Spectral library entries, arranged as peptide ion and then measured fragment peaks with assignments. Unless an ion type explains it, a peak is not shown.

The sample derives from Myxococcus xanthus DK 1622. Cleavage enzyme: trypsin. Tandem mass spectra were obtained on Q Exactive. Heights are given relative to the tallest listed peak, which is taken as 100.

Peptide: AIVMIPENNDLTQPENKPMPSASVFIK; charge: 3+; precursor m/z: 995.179
m/z 217.138, intensità 5 <MI-CO internal>
m/z 227.103, intensità 4 <PE internal>
m/z 231.116, intensità 18 <VM internal>
m/z 245.132, intensità 2 <MI internal>
m/z 284.197, intensità 100 <b3>
m/z 341.145, intensità 8 <PEN internal>
m/z 344.200, intensità 7 <IVM internal>
m/z 387.242, intensità 14 <a4>
m/z 407.265, intensità 9 <y3>
m/z 415.237, intensità 51 <b4>
m/z 455.190, intensità 2 <PENN internal>
m/z 500.324, intensità 7 <a5>
m/z 528.321, intensità 8 <b5>
m/z 570.215, intensità 16 <PENND internal>
m/z 593.366, intensità 4 <y5>
m/z 683.297, intensità 6 <PENNDL internal>
m/z 772.913, intensità 7 <y14++>
m/z 848.488, intensità 12 <y8>
m/z 1076.580, intensità 24 <y10>
m/z 1115.559, intensità 5 <y20++>
m/z 1204.672, intensità 2 <y11>
m/z 1219.611, intensità 3 <y22-H2O++>
m/z 1220.108, intensità 9 <y22-NH3++>
m/z 1228.616, intensità 61 <y22++>
m/z 1285.158, intensità 3 <y23++>
m/z 1318.706, intensità 4 <y12>
m/z 1350.662, intensità 3 <y24++>
m/z 1527.770, intensità 5 <y14-NH3>
m/z 1544.813, intensità 35 <y14>
m/z 1655.836, intensità 7 <y15-NH3>
m/z 1773.898, intensità 9 <y16>
m/z 1886.988, intensità 2 <y17>
Conf.: high

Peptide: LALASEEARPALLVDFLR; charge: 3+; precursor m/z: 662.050
m/z 157.134, intensità 74 <a2>
m/z 169.097, intensità 3 <PA internal>
m/z 175.119, intensità 30 <y1>
m/z 185.129, intensità 92 <b2>
m/z 227.175, intensità 3 <LL internal>
m/z 256.165, intensità 6 <ALA internal>
m/z 272.160, intensità 7 <LAS internal>
m/z 298.212, intensità 27 <b3>
m/z 325.187, intensità 7 <y5++>
m/z 435.271, intensità 32 <y3>
m/z 550.297, intensità 9 <y4>
m/z 635.886, intensità 29 <y11++>
m/z 649.368, intensità 8 <y5>
m/z 700.412, intensità 13 <y12++>
m/z 762.446, intensità 6 <y6>
m/z 764.928, intensità 19 <y13++>
m/z 799.441, intensità 3 <y14-H2O++>
m/z 808.444, intensità 97 <y14++>
m/z 834.957, intensità 3 <y15-H2O++>
m/z 843.962, intensità 100 <y15++>
m/z 900.505, intensità 86 <y16++>
m/z 936.022, intensità 38 <y17++>
m/z 1043.624, intensità 19 <y9>
Conf.: fairly high

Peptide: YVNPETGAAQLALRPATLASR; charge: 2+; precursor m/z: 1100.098
m/z 157.109, intensità 4 <y1-H2O>
m/z 175.119, intensità 54 <y1>
m/z 212.103, intensità 6 <NP internal>
m/z 227.103, intensità 7 <PE internal>
m/z 235.144, intensità 22 <a2>
m/z 262.151, intensità 10 <y2>
m/z 263.138, intensità 21 <b2>
m/z 316.161, intensità 3 <y3-NH3>
m/z 328.151, intensità 7 <PET internal>
m/z 333.188, intensità 10 <y3>
m/z 341.145, intensità 7 <NPE internal>
m/z 377.182, intensità 27 <b3>
m/z 446.272, intensità 7 <y4>
m/z 456.209, intensità 3 <PETGA internal>
m/z 547.320, intensità 3 <y5>
m/z 603.278, intensità 6 <b5>
m/z 684.405, intensità 3 <y13++>
m/z 698.386, intensità 8 <y7-NH3>
m/z 715.409, intensità 62 <y7>
m/z 748.438, intensità 10 <y15++>
m/z 789.957, intensità 3 <y16-H2O++>
m/z 798.961, intensità 78 <y16++>
m/z 832.380, intensità 4 <b8>
m/z 854.491, intensità 15 <y8-NH3>
m/z 903.503, intensità 23 <y18-NH3++>
m/z 912.008, intensità 53 <y18++>
m/z 960.519, intensità 17 <b19-H2O++>
m/z 969.034, intensità 28 <y19++>
m/z 1031.480, intensità 4 <b10>
m/z 1038.610, intensità 19 <y10-NH3>
m/z 1055.626, intensità 3 <y10>
m/z 1091.093, intensità 61 <precursor-H2O++>
m/z 1091.589, intensità 100 <precursor-NH3++>
m/z 1151.696, intensità 15 <y11-NH3>
m/z 1215.600, intensità 3 <b12>
m/z 1279.749, intensità 13 <y12-NH3>
m/z 1350.781, intensità 19 <y13-NH3>
m/z 1478.848, intensità 22 <y15-NH3>
m/z 1484.785, intensità 29 <b14>
m/z 1579.891, intensità 14 <y16-NH3>
m/z 1708.919, intensità 3 <y17-NH3>
m/z 1805.985, intensità 18 <y18-NH3>
m/z 1938.060, intensità 3 <b19>
m/z 2025.078, intensità 18 <b20>
Conf.: high

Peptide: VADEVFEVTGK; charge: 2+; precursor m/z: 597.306
m/z 84.082, intensità 4 <immonium K-NH3>
m/z 102.056, intensità 4 <immonium E>
m/z 120.081, intensità 8 <immonium F>
m/z 129.102, intensità 10 <y1-H2O>
m/z 130.087, intensità 4 <y1-NH3>
m/z 141.066, intensità 2 <TG-H2O internal>
m/z 143.118, intensità 100 <a2>
m/z 147.112, intensità 8 <y1>
m/z 159.076, intensità 4 <TG internal>
m/z 171.113, intensità 66 <b2>
m/z 183.112, intensità 4 <VT-H2O internal>
m/z 186.123, intensità 4 <y2-H2O>
m/z 187.072, intensità 12 <AD internal>
m/z 201.123, intensità 6 <VT internal>
m/z 204.134, intensità 19 <y2>
m/z 217.082, intensità 9 <DE-CO internal>
m/z 229.118, intensità 6 <EV internal>
m/z 245.077, intensità 33 <DE internal>
m/z 247.145, intensità 1 <VF internal>
m/z 249.124, intensità 1 <FE-CO internal>
m/z 277.118, intensità 15 <FE internal>
m/z 286.140, intensità 27 <b3>
m/z 287.172, intensità 2 <y3-H2O>
m/z 305.182, intensità 46 <y3>
m/z 316.114, intensità 17 <ADE internal>
m/z 326.136, intensità 2 <DEV-H2O internal>
m/z 344.145, intensità 21 <DEV internal>
m/z 376.186, intensità 14 <EVF internal>
m/z 386.240, intensità 4 <y4-H2O>
m/z 387.186, intensità 10 <a4>
m/z 397.172, intensità 2 <b4-H2O>
m/z 404.250, intensità 25 <y4>
m/z 415.182, intensità 20 <b4>
m/z 475.252, intensità 2 <VFEV internal>
m/z 477.232, intensità 4 <FEVT internal>
m/z 491.215, intensità 5 <DEVF internal>
m/z 505.228, intensità 2 <EVFE internal>
m/z 515.284, intensità 4 <y5-H2O>
m/z 533.293, intensità 19 <y5>
m/z 662.348, intensità 2 <y6-H2O>
m/z 680.361, intensità 61 <y6>
m/z 779.429, intensità 27 <y7>
m/z 790.362, intensità 2 <b7>
m/z 890.462, intensità 4 <y8-H2O>
m/z 908.473, intensità 13 <y8>
m/z 1023.498, intensità 44 <y9>
m/z 1076.529, intensità 1 <y10-H2O>
m/z 1094.531, intensità 23 <y10>
Conf.: high

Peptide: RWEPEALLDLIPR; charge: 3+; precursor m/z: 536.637
m/z 175.119, intensità 22 <y1>
m/z 255.146, intensità 16 <y2-NH3>
m/z 272.172, intensità 19 <y2>
m/z 472.230, intensità 29 <b3>
m/z 498.342, intensità 53 <y4>
m/z 613.364, intensità 100 <y5>
m/z 698.325, intensità 24 <b5>
m/z 726.448, intensità 23 <y6>
m/z 741.364, intensità 24 <a6>
m/z 769.357, intensità 99 <b6>
m/z 882.456, intensità 28 <b7>
Conf.: high